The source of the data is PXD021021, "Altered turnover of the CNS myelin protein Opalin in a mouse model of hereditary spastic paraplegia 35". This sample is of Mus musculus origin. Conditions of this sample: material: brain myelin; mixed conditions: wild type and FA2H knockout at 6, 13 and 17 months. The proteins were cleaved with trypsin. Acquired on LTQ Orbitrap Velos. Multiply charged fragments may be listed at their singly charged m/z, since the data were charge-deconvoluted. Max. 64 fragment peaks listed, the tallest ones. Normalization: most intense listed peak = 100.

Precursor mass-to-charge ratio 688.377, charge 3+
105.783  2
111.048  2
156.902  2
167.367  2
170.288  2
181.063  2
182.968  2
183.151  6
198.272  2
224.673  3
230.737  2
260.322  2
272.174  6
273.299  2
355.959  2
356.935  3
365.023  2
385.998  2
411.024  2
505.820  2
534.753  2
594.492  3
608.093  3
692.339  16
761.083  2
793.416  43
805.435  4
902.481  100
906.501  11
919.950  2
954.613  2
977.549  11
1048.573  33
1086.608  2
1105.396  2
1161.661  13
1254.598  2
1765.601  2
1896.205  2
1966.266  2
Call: (tmt)-FGPFDLAAIPIGAYEPR
Est. probability: 0.99
Not ruled out: none in contention
Calculated monoisotopic mass: 2062.1091 Da
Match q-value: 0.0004
Source protein: N-acyl-phosphatidylethanolamine-hydrolyzing phospholipase D (Napepld, Q8BH82)
Order taken from the database: F1-D5, G12-E15, P16-R17
Matched peaks: y2 = 272.174, y6 = 692.339, b5 = 793.416, y7 = 805.435, y8 = 902.481, b6 = 906.501, b7 = 977.549, b8 = 1048.573, y10 = 1086.608, b9 = 1161.661